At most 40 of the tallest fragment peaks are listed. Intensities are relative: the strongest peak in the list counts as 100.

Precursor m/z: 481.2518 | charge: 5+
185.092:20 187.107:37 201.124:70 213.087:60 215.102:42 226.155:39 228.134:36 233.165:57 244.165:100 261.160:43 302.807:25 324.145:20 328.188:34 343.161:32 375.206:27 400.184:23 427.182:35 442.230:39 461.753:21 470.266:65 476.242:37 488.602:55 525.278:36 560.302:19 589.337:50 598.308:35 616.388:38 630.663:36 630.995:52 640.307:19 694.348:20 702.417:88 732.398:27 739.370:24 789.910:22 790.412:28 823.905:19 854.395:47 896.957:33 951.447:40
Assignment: VDINAPDVDVRGPDWHLKMPK 0.99
Modified residues: none | Molecular formula: C107H168N30O31S | Precursor error: +0.6 ppm | Explained intensity: 51% | Bonds covered: 11 of 20 | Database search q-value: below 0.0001 | Protein's organism: Mus musculus | Order taken from the database: V1-D2, D7-V8, V10-D14, W15-H16, L17-K18, P20-K21
Fragment matches: 187.107 is a_2; 215.102 is b_2; 226.155 is y_2-H2O; 244.165 is y_2; 328.188 is b_3; 343.161 is int DIN; 375.206 is y_3; 427.182 is int PDVD; 442.230 is b_4; 461.753 is y_7-NH3^2; 470.266 is y_7^2; 488.602 is y_12^3; 598.308 is y_15^3; 616.388 is y_5; 630.663 is y_16^3; 630.995 is y_16^3 M+1; 732.398 is y_12^2; 789.910 is y_13^2; 790.412 is y_13^2 M+1; 896.957 is y_15^2

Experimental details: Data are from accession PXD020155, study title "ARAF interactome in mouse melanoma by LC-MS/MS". Material from Mus musculus was analysed. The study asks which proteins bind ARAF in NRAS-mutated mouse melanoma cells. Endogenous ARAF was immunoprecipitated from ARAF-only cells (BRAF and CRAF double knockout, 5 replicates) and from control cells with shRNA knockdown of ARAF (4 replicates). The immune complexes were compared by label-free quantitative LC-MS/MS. Conditions of this sample: strain: NRAS-mutated mouse melanoma cells; material: cultured melanoma cells; medium: HAM F-12 with 10% fetal bovine serum; extract: anti-ARAF immunoprecipitation, on-bead tryptic digest. The peptides result from digestion with trypsin. The instrument in this experiment was Q Exactive HF-X; ions were fragmented by HCD.